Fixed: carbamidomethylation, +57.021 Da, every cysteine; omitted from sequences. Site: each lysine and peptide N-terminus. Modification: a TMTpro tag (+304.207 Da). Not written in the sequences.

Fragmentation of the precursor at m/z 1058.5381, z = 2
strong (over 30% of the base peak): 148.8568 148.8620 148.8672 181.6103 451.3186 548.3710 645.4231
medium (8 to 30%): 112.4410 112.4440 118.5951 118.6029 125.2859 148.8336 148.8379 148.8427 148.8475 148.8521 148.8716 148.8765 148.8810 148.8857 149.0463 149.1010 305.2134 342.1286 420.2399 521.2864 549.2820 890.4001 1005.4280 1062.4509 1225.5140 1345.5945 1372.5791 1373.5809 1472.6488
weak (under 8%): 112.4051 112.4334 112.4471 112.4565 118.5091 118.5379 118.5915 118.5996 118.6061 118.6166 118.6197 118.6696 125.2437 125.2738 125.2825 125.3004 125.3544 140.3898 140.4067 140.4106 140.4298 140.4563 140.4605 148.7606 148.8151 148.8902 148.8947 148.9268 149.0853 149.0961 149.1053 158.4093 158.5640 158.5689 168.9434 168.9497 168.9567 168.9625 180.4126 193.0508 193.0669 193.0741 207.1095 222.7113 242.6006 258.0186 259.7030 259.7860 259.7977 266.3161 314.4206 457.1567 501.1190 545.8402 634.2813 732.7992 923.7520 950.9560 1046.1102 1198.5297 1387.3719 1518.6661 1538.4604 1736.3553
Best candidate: DEPEDDGYFVPPK, probability 0.99
PTMs: only the fixed ones
Elemental formula: C84[13C]14H144N16[15N]4O31
Precursor mass error: -1.9 ppm
Intensity explained: 33%
Bond coverage: 10 of 12
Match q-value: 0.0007
Source protein: DNA topoisomerase 1 (TOP1, P11387)
Residues: 118-130
Protein's organism: Homo sapiens
Residues the ladder does not order: P3-D5
Explained peaks: y3 (645.42); y1 (451.32); y2 (548.37); b2 (549.28); b1 (420.24); b8 (1225.51); b9 13C (1373.58); b7 (1062.45); b9 (1372.58); b6 (1005.43); a2 (521.29); int PED (342.13); tag ion (305.21); b5 (890.40); int PEDD (457.16)

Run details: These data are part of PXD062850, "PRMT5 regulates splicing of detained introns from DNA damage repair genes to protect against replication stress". The analysed material came from Homo sapiens. Conditions of this sample: material: Merkel cell carcinoma cells. The peptides come from proteins digested with trypsin. Mass spectrometer: Orbitrap Eclipse. Fragmentation method: HCD.